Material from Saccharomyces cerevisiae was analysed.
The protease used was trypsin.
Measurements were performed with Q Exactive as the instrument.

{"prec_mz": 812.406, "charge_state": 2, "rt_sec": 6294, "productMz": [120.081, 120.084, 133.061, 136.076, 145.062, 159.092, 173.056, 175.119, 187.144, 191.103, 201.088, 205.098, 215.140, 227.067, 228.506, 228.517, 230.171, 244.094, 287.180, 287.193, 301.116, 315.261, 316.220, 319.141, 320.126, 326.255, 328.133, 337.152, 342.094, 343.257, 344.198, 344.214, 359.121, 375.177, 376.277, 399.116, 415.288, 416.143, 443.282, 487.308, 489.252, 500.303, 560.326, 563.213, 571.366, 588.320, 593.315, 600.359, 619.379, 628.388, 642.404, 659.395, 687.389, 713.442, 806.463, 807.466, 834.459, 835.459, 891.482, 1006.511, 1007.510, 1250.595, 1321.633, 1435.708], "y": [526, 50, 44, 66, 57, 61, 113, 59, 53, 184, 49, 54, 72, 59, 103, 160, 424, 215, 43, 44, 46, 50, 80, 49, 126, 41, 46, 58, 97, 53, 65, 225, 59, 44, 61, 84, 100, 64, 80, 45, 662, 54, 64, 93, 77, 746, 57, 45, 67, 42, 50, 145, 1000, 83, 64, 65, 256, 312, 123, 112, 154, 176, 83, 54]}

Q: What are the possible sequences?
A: [TMT6plex]-GSDVVFGDQDALTA - secure, 99%

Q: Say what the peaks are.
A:
mz,ion
120.08,F immonium
145.06,int. GD-CO
173.06,int. GD
187.14,int. LT-CO
191.10,y2
205.10,int. FG
215.14,int. LT
230.17,whole tag
244.09,int. DQ
287.19,b1
301.12,int. GDQ
320.13,int. FGD
359.12,int. DQD
416.14,int. GDQD
489.25,b3
560.33,a4
588.32,b4
659.40,a5
687.39,b5
806.46,a6
807.47,a6 13C
834.46,b6
891.48,b7
1006.51,b8
1250.60,y12